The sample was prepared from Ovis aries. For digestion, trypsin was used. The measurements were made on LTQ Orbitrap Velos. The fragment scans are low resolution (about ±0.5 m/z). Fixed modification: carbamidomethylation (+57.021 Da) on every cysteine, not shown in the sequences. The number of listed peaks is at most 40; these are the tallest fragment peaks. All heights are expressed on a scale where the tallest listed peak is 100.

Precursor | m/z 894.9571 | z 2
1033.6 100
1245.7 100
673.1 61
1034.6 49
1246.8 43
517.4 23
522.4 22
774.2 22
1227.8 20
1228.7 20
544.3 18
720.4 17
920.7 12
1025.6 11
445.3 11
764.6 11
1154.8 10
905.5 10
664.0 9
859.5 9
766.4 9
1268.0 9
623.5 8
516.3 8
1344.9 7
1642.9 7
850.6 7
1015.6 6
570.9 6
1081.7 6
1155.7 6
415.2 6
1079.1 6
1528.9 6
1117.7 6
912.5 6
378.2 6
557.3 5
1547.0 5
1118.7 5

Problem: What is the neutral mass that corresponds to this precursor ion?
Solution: 1787.900 Da, where the mass equals 2 times (m/z − 1.00728).

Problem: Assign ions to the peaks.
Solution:
* 378.2 = y4
* 522.4 = y6
* 764.6 = y8
* 920.7 = y9
* 1033.6 = y10
* 517.4 = y10++
* 1245.7 = y12
* 1344.9 = y13
* 673.1 = y13++
* 1547.0 = y15
* 774.2 = y15++
* 445.3 = b4
* 544.3 = b5
* 1025.6 = b9
* 1154.8 = b10
* 1642.9 = b16
* 1015.6 = y10-H2O
* 1227.8 = y12-H2O
* 664.0 = y13-H2O++
* 1528.9 = y15-H2O
* 516.3 = a5
* 623.5 = y12++ or b6-H2O
* 1034.6 = y10 13C
* 1155.7 = b10 13C
* 1246.8 = y12 13C

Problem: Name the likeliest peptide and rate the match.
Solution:
- LESDVPDLREIGSSGSK 90%